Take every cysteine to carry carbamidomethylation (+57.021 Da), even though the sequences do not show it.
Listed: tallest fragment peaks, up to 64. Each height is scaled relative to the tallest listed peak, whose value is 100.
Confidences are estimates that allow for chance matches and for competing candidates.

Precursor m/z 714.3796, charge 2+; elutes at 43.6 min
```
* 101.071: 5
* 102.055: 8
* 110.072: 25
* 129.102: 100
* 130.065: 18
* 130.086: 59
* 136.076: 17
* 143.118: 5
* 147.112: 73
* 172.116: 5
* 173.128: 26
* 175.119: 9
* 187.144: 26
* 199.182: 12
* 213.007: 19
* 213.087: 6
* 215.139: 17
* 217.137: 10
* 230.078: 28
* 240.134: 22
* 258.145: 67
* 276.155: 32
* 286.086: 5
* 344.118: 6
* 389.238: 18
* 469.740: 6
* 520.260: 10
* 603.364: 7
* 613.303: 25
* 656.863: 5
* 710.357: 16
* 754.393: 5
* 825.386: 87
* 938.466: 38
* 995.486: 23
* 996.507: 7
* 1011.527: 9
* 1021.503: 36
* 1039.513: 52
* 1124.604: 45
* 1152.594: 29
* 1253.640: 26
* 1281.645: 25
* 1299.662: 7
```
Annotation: y1-H2O 129.102 | b7 825.386 | y1 147.112 | y2-H2O 258.145 | y1-NH3 130.086 | b9 1039.513 | a10 1124.604 | b8 938.466 | b9-H2O 1021.503 | y2 276.155 | b10 1152.594 | b2 230.078 | internal IT-CO 187.144 | a11 1253.640 | b5 613.303 | b11 1281.645 | y3 389.238 | internal IT 215.139 | b6 710.357 | b9(2+) 520.260 | immonium E 102.055 | y5 603.364 | b8(2+) 469.740 | internal PD 213.087 | b3 344.118 | y11(2+) 656.863
ID: DNNLRPDITLEK 0.99
Modified residues: none
Monoisotopic mass: 1426.7416 Da
Precursor mass error: +2.1 ppm
Intensity explained: 79%
Protein match: Acetyl-CoA C-acetyltransferase (SAMN04488557_4120, A0A1I7NWQ4)
Measured neutral mass: 1426.745 Da
Residues the ladder does not order: L4-R5

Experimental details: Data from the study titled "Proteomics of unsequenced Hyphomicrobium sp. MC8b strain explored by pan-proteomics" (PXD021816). The sample was sourced from Hyphomicrobium sp. MC8b. Sample conditions: strain: MC8b; material: cells; medium: mineral minimal medium; time: exponential phase; genome: PRJEB40967. Protease used: trypsin. The data come from Q Exactive HF.